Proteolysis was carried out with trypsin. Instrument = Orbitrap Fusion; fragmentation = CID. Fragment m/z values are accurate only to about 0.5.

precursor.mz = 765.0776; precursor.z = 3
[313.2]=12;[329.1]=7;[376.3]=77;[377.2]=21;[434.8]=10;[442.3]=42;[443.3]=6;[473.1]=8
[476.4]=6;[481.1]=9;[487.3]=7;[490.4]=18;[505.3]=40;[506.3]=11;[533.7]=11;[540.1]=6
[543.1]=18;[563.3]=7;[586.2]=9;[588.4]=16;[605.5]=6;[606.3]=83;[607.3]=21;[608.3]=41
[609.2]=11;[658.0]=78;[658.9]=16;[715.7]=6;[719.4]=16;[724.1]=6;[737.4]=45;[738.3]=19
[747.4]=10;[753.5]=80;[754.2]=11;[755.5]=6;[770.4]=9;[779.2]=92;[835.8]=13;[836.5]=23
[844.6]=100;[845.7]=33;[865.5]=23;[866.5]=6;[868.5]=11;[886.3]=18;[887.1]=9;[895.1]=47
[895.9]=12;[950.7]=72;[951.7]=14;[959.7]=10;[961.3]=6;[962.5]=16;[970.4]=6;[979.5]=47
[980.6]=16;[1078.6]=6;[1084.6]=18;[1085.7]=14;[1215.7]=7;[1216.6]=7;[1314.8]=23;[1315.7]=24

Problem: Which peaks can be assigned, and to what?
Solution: 329.1 b1; 376.3 y1; 377.2 y1+i; 434.8 b6²⁺; 442.3 b2; 443.3 b2+i; 487.3 y2-H2O; 490.4 y6²⁺; 505.3 y2; 506.3 y2+i; 540.1 y7²⁺; 543.1 b8²⁺; 588.4 y3-H2O; 605.5 y8²⁺; 606.3 y3; 607.3 y3+i; 608.3 b9²⁺; 658.0 b10²⁺; 719.4 y4-H2O; 737.4 y4; 738.3 y4+i; 755.5 b5; 779.2 b12²⁺; 844.6 b13²⁺; 865.5 y5; 866.5 y5+i; 868.5 b6; 895.1 b14²⁺; 950.7 b15-H2O²⁺; 959.7 b15²⁺; 962.5 y6-NH3; 979.5 y6; 980.6 y6+i; 1078.6 y7; 1084.6 b8; 1085.7 b8+i; 1215.7 b9; 1314.8 b10; 1315.7 b10+i

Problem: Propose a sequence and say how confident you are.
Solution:
1) [TMT6plex]-VIPDTLTDMVNQMTEK[TMT6plex], secure

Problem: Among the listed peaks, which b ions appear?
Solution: b1, b2, b5, b6, b8, b9, b10, b12, b13, b14 and b15.